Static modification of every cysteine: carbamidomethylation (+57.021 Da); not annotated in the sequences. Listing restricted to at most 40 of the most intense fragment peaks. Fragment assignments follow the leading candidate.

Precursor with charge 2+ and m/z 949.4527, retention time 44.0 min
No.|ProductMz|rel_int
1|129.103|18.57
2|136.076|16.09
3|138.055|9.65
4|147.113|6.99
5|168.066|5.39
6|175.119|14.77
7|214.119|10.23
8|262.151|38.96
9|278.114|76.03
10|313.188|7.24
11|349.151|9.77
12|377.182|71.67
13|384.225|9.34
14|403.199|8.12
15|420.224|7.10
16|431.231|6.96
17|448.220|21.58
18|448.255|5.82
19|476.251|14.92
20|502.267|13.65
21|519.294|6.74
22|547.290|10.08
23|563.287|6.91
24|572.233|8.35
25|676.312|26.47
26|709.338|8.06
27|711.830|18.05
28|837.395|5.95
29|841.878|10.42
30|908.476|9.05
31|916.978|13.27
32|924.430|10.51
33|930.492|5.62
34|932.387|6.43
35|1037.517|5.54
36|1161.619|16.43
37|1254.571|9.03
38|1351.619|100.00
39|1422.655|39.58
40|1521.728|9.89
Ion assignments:
147.11,y1 +K
709.34,y7
837.40,y8 +Q
924.43,y9 +S
1037.52,y10 +L
1254.57,y12 +GC
1351.62,y13 +P
676.31,y13^2
1422.66,y14 +A
711.83,y14^2
1521.73,y15 +V
278.11,b2 +YN
377.18,b3 +V
476.25,b4 +V
547.29,b5 +A
129.10,y1-18
448.26,a4
519.29,a5
214.12,int(NV)
313.19,int(NVV)
384.23,int(NVVA)
136.08,immonium Y
Top hit: YNVVAPGCLSQSSDTTAK (99%)
Monoisotopic mass: 1896.8887 Da
Bonds covered: 10 of 17
Organism: Homo sapiens
Observed mass: 1896.891 Da

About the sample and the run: Source organism: Homo sapiens. Conditions of this sample: material: bladder tissue; method: LC-MS/MS, Q Exactive HF. For these spectra the fragmentation method was HCD.